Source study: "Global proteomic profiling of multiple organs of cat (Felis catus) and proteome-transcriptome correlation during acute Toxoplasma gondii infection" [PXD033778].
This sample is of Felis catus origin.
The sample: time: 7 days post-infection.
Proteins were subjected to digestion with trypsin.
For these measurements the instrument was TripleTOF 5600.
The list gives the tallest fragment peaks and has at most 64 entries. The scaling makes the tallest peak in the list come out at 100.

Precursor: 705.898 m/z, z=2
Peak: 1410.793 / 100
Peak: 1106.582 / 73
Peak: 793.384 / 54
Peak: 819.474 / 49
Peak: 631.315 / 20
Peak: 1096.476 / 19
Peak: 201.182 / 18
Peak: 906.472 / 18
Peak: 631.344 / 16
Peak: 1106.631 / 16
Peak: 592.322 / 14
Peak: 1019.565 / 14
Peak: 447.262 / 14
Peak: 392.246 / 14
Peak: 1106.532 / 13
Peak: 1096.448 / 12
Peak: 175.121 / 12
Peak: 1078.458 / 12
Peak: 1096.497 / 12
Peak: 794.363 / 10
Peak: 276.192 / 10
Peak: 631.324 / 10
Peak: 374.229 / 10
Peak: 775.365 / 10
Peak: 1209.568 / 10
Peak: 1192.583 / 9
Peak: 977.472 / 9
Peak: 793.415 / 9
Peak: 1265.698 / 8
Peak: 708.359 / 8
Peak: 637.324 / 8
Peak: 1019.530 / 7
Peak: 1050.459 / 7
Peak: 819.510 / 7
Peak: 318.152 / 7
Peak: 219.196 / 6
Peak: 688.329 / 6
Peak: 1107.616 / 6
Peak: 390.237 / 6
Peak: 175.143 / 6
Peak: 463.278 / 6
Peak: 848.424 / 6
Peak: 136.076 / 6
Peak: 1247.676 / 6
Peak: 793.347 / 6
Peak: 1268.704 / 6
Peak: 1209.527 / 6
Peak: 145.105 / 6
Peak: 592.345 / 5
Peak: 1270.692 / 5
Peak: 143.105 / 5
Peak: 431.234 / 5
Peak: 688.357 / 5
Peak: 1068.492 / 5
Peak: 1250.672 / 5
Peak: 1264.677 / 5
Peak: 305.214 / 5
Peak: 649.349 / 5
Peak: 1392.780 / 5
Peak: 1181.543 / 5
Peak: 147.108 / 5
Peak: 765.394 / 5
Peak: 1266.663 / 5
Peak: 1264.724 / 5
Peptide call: (itraq8)-SAEPGYLLTR [probable]
Modified residues: an iTRAQ 8-plex tag on the N-terminus
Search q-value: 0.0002
Organism: Felis catus
Residues whose order the peaks leave open: P4-T9
Assigned peaks:
- y1, 175.121
- y7, 819.474
- y9, 1019.565
- b1, 392.246
- b2, 463.278
- b3, 592.322
- p, 1410.793
- imm. Y, 136.076
- tag ion, 305.214